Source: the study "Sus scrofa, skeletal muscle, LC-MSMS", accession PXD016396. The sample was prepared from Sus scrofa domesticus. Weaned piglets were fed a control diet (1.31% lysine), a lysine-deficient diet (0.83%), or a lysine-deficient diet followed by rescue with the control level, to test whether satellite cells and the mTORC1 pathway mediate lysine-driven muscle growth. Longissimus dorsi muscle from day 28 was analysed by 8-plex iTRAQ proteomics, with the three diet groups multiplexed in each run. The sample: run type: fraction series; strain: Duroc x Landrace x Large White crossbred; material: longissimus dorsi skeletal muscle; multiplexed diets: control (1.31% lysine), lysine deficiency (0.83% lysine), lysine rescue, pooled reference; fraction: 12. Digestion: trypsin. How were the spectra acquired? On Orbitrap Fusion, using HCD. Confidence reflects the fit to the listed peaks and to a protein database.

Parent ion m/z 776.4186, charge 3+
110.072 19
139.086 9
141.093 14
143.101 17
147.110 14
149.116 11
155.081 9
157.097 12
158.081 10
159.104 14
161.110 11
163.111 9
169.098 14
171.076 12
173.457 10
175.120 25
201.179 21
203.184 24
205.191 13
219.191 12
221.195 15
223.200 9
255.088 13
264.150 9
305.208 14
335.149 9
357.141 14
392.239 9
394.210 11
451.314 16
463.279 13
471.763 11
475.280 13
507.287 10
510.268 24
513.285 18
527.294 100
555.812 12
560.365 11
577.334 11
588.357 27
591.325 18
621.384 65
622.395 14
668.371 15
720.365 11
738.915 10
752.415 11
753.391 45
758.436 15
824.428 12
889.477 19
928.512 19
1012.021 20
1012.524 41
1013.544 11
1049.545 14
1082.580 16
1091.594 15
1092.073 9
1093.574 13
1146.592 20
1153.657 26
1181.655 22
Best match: [iTRAQ8plex]-SAPRPEAPAPGPAAPEPPSAR - confident, 99%
Elemental formula: C95[13C]7H163N30[15N]O31
Precursor error: +0.1 ppm
Intensity explained: 37%
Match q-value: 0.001
Interpreted peaks:
110.072 19 ?
139.086 9 ?
141.093 14 ?
143.101 17 ?
147.110 14 ?
149.116 11 ?
155.081 9 ?
157.097 12 ?
158.081 10 ?
159.104 14 ?
161.110 11 ?
163.111 9 ?
169.098 14 ?
171.076 12 ?
173.457 10 ?
175.120 25 y1
201.179 21 ?
203.184 24 ?
205.191 13 ?
219.191 12 ?
221.195 15 ?
223.200 9 ?
255.088 13 ?
264.150 9 y5^2
305.208 14 ?
335.149 9 ?
357.141 14 ?
392.239 9 b1
394.210 11 PGPAA internal
451.314 16 ?
463.279 13 b2
471.763 11 b6^2
475.280 13 ?
507.287 10 b7^2
510.268 24 y5-17
513.285 18 ?
527.294 100 y5
555.812 12 b8^2
560.365 11 ?
577.334 11 ?
588.357 27 ?
591.325 18 b9^2
621.384 65 ?
622.395 14 ?
668.371 15 b11^2
720.365 11 ?
738.915 10 ?
752.415 11 b13^2
753.391 45 y7
758.436 15 ?
824.428 12 y8
889.477 19 ?
928.512 19 ?
1012.021 20 ?
1012.524 41 ?
1013.544 11 ?
1049.545 14 y11
1082.580 16 ?
1091.594 15 ?
1092.073 9 ?
1093.574 13 ?
1146.592 20 y12
1153.657 26 a9
1181.655 22 b9